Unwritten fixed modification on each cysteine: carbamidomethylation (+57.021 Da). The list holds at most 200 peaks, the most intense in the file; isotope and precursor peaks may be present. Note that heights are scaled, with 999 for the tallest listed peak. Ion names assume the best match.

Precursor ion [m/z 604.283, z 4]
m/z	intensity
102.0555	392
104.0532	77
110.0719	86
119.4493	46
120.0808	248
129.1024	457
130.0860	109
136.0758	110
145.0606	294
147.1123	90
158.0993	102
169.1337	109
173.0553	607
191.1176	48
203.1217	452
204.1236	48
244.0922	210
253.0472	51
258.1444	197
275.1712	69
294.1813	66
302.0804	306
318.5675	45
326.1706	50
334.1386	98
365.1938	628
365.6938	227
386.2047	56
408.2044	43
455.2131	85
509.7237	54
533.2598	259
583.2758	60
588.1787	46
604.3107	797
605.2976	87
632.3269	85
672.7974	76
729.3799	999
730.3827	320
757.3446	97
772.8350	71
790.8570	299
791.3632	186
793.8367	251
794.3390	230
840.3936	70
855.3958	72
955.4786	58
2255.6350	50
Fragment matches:
y1 +K	147.1123
y2 +Q	275.1712
y4 +EE	533.2598
y5 +V	632.3269
y6 +P	729.3799
y6²⁺	365.1938
y15²⁺	855.3958
b1 +[Carbamyl]-E	173.0553
b2 +A	244.0922
b14²⁺	793.8367
y1-H2O	129.1024
y1-NH3	130.0860
y2-NH3	258.1444
y3-H2O	386.2047
a1	145.0606
internal PVE	326.1706
internal AFD	334.1386
internal PVEE	455.2131
internal PVEEQ	583.2758
imm. E	102.0555
imm. H	110.0719
imm. F	120.0808
y6²⁺ iso1	365.6938
y6 iso1	730.3827
b14²⁺ iso1	794.3390
Top candidate: [Carbamyl]-EAFDAKDDAEKADHVPVEEQK [0.40]
Measured neutral mass: 2413.103 Da

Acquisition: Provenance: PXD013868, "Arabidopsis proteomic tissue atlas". Sample origin: Arabidopsis thaliana. Recorded for this sample: strain: Columbia-0; genotype: wild type. Proteins were subjected to digestion with trypsin. Mass spectrometer: Q Exactive HF. Fragmentation method: HCD.